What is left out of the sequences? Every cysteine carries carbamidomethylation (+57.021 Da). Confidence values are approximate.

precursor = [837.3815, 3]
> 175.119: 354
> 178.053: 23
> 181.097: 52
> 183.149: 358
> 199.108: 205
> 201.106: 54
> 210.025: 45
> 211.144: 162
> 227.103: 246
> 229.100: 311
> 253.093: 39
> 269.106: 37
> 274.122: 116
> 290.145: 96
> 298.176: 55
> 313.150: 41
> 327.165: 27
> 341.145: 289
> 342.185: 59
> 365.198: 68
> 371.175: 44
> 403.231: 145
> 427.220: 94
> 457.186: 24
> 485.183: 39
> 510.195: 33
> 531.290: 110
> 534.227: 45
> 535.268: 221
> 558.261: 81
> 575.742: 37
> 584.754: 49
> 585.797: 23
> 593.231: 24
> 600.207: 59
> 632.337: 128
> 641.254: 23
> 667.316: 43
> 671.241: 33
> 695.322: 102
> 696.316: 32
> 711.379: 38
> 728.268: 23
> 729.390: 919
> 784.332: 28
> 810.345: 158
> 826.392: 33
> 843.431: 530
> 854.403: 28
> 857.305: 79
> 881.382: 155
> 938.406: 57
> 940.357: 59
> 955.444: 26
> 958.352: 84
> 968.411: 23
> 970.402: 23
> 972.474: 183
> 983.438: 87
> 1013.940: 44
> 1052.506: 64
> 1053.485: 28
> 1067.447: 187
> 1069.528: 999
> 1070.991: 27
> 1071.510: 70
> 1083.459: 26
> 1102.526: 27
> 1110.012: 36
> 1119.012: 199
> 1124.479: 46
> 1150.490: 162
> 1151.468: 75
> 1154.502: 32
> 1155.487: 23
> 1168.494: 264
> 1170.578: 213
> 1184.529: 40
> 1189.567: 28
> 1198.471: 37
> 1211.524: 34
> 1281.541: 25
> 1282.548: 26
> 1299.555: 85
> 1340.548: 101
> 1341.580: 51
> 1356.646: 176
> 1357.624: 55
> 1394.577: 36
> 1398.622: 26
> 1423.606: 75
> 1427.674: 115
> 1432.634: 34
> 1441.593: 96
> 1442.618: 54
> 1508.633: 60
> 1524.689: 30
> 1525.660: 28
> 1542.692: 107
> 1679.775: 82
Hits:
1) AAMPISEMHDAGETPENPTQLDR, probability 99%
PTMs: none; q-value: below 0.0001; Protein match: Uncharacterized protein (LtaPh_1912651, A0A640KEC3); Protein positions: 839-861; Taxon: Leishmania tarentolae; Neutral mass: 2509.123 Da; Stretches of unproven order: S6-M8
Peak assignments:
* 175.119 = y1
* 290.145 = y2
* 403.231 = y3
* 531.290 = y4
* 632.337 = y5
* 729.390 = y6
* 365.198 = y6^2
* 843.431 = y7
* 972.474 = y8
* 1069.528 = y9
* 535.268 = y9^2
* 1170.578 = y10
* 585.797 = y10^2
* 1356.646 = y12
* 1427.674 = y13
* 1542.692 = y14
* 1679.775 = y15
* 1013.940 = y18^2
* 1119.012 = y20^2
* 1184.529 = y21^2
* 274.122 = b3
* 371.175 = b4
* 1083.459 = b10
* 1154.502 = b11
* 1211.524 = b12
* 1340.548 = b13
* 1441.593 = b14
* 711.379 = y6-H2O
* 955.444 = y8-NH3
* 1052.506 = y9-NH3
* 1524.689 = y14-H2O
* 1525.660 = y14-NH3
* 1110.012 = y20-H2O^2
* 1423.606 = b14-H2O
* 181.097 = internal TP-H2O
* 183.149 = internal PI-CO
* 199.108 = internal TP
* 201.106 = internal MP-CO
* 211.144 = internal PI
* 227.103 = internal PE
* 229.100 = internal MP
* 253.093 = internal HD
* 269.106 = internal MH
* 298.176 = internal PIS
* 313.150 = internal NPT
* 327.165 = internal PTQ
* 341.145 = internal PEN
* 342.185 = internal MPI
* 427.220 = internal PISE
* 485.183 = internal SEMH
* 558.261 = internal PISEM
* 695.322 = internal PISEMH

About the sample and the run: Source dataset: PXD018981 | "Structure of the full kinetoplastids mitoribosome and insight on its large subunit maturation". Species in the dataset: Leishmania tarentolae and Trypanosoma cruzi cruzi. Cleavage enzyme: trypsin. Fragmentation by HCD; spectra measured on Q Exactive.